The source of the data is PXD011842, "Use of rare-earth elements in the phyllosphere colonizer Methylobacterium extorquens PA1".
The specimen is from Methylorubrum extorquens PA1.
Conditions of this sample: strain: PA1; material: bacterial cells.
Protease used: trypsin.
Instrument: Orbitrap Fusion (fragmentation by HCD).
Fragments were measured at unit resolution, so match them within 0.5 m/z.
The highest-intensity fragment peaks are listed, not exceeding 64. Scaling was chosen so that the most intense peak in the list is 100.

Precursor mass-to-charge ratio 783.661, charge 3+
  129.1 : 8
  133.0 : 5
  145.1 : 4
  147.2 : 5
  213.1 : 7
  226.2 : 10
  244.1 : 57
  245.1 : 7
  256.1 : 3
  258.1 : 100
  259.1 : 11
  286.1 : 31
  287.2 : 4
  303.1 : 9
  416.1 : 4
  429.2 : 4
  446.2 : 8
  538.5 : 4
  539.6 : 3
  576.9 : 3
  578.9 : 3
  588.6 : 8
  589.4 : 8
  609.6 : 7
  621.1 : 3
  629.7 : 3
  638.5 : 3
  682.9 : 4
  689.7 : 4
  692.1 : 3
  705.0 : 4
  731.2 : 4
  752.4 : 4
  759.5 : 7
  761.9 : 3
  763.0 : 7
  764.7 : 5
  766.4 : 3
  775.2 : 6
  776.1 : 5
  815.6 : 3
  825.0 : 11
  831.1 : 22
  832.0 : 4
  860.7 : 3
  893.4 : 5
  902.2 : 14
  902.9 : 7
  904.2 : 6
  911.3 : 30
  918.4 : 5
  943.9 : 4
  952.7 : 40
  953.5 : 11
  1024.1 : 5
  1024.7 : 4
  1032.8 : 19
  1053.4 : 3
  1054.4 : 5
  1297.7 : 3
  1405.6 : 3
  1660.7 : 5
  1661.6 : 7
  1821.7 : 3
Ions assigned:
m/z 147.2: y1
m/z 244.1: y2
m/z 918.4: y8
m/z 1297.7: y11
m/z 759.5: y13++
m/z 825.0: y14++
m/z 952.7: y17++
m/z 1032.8: y18++
m/z 286.1: b2
m/z 446.2: b3
m/z 1053.4: b18++
m/z 129.1: y1-H2O
m/z 226.2: y2-H2O
m/z 145.1: a1
m/z 258.1: a2
Top hit: (cam)-DIC(cam)PSAMGYHNQGHDSYDPK, 0.55